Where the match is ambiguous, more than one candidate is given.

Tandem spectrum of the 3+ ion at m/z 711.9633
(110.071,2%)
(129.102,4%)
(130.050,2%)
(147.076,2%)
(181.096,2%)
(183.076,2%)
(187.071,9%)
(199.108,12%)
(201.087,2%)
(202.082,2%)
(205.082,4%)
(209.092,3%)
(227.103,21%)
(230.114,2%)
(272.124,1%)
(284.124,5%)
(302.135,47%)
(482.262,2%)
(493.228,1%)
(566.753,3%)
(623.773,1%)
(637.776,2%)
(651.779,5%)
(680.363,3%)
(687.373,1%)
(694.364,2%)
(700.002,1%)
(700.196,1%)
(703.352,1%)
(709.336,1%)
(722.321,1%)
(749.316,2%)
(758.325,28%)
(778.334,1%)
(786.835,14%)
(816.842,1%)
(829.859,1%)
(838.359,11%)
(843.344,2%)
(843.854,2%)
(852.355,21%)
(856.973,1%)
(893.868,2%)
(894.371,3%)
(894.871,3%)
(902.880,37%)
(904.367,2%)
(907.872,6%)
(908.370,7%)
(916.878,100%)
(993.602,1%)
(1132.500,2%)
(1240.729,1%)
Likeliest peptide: (+42.01)-SASQDSRSRDNGPDGMEPEG
Confidence in the match: 90%
Modifications: acetylation on the N-terminus | Elemental formula: C81H128N28O38S | Calculated mass: 2132.8665 Da | Precursor mass error: +0.7 ppm | Explained intensity: 73% | Bonds covered: 9 of 19 | Protein: Eukaryotic initiation factor 4A-I (EIF4A1, P60842) | Residues: 2-21 | Protein's organism: Homo sapiens | Measured neutral mass: 2132.868 Da | Residues the ladder does not order: S3-D10, G12-D14, E19-G20
Identified fragments: b1 at 130.050, b2-H2O at 183.076, y2-H2O at 187.071, internal EP-CO at 199.108, b2 at 201.087, y2 at 205.082, internal EP-H2O at 209.092, internal EP at 227.103, y3-H2O at 284.124, y3 at 302.135, b10++ at 566.753, b11++ at 623.773, b14-H2O++ at 749.316, b14++ at 758.325, b15++ at 786.835, b16++ at 852.355, b17-H2O++ at 907.872, b17-NH3++ at 908.370, b17++ at 916.878, b10 at 1132.500

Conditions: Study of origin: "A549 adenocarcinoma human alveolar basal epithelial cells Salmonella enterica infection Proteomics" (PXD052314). Species listed for the study: Escherichia coli and Homo sapiens. Sample conditions: strain: A549; material: cells. The peptides were not produced by a protease digestion step. Peptides were fragmented with HCD and the spectra were recorded on Orbitrap Exploris 480.